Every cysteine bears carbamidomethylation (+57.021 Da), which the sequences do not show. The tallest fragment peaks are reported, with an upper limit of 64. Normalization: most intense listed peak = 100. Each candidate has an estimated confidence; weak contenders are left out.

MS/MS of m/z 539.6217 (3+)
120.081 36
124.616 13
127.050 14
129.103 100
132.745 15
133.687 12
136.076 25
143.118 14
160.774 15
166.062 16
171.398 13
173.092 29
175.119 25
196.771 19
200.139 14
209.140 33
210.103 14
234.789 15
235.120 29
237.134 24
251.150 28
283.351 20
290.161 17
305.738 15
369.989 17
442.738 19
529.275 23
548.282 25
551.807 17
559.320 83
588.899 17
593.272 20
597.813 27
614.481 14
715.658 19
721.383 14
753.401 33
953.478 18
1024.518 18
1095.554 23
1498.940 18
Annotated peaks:
- 173.09: b2
- 175.12: y1
- 548.28: y11^2
- 559.32: y5
- 597.81: y12^2
- 753.40: y7
- 953.48: y9
- 1024.52: y10
- 1095.55: y11
Best match: TALHVAAAEGHGEVVR (99%)
Elemental formula: C69H113N23O22
Precursor mass error: +0.1 ppm
Explained intensity: 29%
Cleavages seen: 8 of 15
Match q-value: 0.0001
Protein match: glutaminase (LOC127378678, A0A8C4DU17)

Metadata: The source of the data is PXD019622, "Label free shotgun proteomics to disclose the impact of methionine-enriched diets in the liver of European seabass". The sample comes from Dicentrarchus labrax. The digesting enzyme was trypsin. Instrument: Q Exactive.